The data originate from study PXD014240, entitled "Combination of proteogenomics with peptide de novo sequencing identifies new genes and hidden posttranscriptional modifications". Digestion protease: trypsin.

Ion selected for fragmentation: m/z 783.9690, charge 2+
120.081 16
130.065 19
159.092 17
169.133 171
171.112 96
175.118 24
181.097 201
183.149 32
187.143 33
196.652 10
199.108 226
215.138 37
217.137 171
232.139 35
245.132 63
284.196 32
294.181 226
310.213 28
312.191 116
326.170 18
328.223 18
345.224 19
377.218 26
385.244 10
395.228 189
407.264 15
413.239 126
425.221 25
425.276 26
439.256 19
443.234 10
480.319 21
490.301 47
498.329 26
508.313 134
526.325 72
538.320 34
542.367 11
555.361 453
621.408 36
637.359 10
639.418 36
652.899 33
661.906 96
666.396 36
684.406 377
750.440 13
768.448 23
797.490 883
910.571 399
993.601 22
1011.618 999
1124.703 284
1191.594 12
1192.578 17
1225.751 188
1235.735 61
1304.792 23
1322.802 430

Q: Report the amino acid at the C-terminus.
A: R, that is, arginine.

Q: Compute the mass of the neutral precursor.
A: Neutral mass = 2 × (m/z − 1.00728) = 1565.923 Da.

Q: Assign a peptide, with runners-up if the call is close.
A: LMPTITILEPILGR
Assignment confidence: 0.99

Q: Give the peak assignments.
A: 171.112: int(LG); 175.118: y1; 181.097: int(PT-H2O); 187.143: int(TI-CO); 199.108: int(PT); 215.138: int(TI); 217.137: a2; 232.139: y2; 245.132: b2; 284.196: int(ILG); 294.181: int(PTI-H2O); 310.213: int(ITI-H2O); 312.191: int(PTI); 328.223: int(ITI); 345.224: y3; 413.239: int(PTIT); 425.221: b4-H2O; 443.234: b4; 526.325: int(PTITI); 555.361: y5; 652.899: y12-H2O 2+; 661.906: y12 2+; 666.396: y6-H2O; 684.406: y6; 797.490: y7; 910.571: y8; 993.601: y9-H2O; 1011.618: y9; 1124.703: y10; 1225.751: y11; 1304.792: y12-H2O; 1322.802: y12

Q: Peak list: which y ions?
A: y1, y2, y3, y5, y6, y7, y8, y9, y10, y11 and y12.

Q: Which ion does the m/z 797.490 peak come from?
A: mz=797.490; ion=y7; description=the last 7 residues (LEPILGR), charge 1+

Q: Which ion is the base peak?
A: The signal at m/z 1011.618 corresponds to y9, namely the last 9 residues (TILEPILGR), charge 1+.